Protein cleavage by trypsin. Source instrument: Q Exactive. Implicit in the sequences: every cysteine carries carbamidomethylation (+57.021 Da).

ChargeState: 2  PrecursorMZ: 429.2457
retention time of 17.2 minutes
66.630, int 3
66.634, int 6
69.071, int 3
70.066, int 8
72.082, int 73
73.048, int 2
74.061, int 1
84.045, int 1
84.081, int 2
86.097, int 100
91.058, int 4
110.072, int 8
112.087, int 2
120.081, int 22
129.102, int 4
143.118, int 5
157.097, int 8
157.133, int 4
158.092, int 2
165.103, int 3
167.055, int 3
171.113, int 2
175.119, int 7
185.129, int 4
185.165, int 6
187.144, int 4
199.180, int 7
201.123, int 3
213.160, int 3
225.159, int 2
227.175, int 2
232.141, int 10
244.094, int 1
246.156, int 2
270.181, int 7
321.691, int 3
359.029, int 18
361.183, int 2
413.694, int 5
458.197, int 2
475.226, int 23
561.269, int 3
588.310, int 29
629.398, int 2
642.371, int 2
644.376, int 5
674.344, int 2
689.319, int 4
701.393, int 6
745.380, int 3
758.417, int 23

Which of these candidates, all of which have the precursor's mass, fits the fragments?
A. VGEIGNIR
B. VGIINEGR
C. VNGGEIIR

Answer: B

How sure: almost certain, 99%
Assignments: {"y1": 175.119, "y2": 232.141, "y3": 361.183, "y4": 475.226, "y5": 588.310, "y6": 701.393, "y7": 758.417, "b2": 157.097, "b3": 270.181, "y1-NH3": 158.092, "y4-NH3": 458.197, "a2": 129.102, "int(GI-CO)": 143.118, "int(GI)": 171.113, "int(II-CO)": 199.180, "int(II)": 227.175, "int(NE)": 244.094, "imm(V)": 72.082, "imm(E-H2O)": 84.045, "imm(L/I)": 86.097, "imm(R-NH3)": 112.087}